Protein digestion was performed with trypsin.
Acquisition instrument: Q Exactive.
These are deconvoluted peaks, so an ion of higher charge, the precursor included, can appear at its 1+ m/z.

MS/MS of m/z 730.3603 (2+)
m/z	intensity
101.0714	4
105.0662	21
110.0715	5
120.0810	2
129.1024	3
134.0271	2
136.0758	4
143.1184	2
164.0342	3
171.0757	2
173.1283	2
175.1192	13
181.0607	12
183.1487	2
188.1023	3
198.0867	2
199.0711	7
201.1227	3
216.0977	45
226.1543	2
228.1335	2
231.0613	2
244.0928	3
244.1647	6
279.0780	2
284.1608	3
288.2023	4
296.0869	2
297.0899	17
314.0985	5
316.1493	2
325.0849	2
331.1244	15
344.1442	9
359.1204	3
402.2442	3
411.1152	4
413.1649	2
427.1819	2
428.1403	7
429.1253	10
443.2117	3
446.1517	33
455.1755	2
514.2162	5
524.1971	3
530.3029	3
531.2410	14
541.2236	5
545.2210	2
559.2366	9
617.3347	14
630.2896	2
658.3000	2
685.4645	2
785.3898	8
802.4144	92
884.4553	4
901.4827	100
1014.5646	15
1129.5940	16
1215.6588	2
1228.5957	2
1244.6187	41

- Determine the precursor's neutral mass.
  1458.706 Da, from (m/z − 1.00728) × 2.

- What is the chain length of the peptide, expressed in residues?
  13 residues long.

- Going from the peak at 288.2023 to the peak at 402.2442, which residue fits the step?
  The gap amounts to 114.0419; the matching residue is asparagine (N) at residue mass 114.0429.

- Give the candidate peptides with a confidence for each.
  SQDDIVANSQNLR - 0.99

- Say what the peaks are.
  901.4827: y8; 802.4144: y7; 216.0977: b2; 1244.6187: y11; 446.1517: b4; 1129.5940: y10; 1014.5646: y9; 331.1244: b3; 617.3347: y5; 531.2410: a5; 175.1192: y1; 429.1253: b4-NH3; 344.1442: internal DDI; 559.2366: b5; 785.3898: y7-NH3; 199.0711: b2-NH3; 428.1403: b4-H2O; 541.2236: b5-H2O; 314.0985: b3-NH3; 101.0714: immonium Q; 288.2023: y2; 884.4553: y8-NH3; 244.0928: internal QD; 188.1023: a2; 359.1204: internal QDD; 530.3029: y4; 443.2117: internal DDIV; 402.2442: y3; 658.3000: b6; 231.0613: internal DD; 198.0867: b2-H2O; 228.1335: internal NL

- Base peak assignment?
  At m/z 901.4827: y8, corresponding to the last 8 residues (VANSQNLR), charge 1+.